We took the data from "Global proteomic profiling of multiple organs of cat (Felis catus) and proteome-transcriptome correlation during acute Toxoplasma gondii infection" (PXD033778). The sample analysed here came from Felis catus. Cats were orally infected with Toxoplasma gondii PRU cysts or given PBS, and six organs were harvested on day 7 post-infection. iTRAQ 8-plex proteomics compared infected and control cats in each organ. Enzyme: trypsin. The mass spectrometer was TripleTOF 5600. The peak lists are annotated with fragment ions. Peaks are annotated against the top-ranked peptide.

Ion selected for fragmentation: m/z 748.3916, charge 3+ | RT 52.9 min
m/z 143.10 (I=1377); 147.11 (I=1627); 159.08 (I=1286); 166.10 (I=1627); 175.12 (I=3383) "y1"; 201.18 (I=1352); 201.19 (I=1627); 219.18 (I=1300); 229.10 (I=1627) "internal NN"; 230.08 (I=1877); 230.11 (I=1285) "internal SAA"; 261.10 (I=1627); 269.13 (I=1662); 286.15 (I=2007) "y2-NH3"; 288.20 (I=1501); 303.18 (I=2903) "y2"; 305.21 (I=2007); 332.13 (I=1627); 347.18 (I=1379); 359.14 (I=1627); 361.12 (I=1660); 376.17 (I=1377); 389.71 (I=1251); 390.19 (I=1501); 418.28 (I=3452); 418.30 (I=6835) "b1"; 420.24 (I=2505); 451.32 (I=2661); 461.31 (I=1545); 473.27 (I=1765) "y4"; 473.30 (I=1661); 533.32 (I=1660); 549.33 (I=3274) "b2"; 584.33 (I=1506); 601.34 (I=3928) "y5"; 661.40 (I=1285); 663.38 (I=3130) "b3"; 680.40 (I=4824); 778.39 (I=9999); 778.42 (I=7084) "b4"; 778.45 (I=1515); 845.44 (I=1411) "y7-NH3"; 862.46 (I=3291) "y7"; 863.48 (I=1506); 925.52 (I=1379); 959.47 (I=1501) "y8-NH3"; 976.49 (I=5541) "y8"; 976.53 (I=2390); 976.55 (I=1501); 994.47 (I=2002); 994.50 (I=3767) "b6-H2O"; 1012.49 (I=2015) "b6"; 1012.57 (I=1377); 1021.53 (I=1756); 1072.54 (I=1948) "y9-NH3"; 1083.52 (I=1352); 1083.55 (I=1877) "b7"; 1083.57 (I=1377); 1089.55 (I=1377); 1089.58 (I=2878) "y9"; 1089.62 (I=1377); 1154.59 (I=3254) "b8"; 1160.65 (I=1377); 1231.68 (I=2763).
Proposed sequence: (+304.21)-LMNDFSAALNNFQAVQR
Confidence: almost certain, 99%
Not ruled out: -
Molecular formula: C91[13C]7H155N28[15N]O29S
Cleavages seen: 13 of 16
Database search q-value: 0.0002
Organism: Felis catus
Stretches of unproven order: F5-S6, N11-F12, A14-V15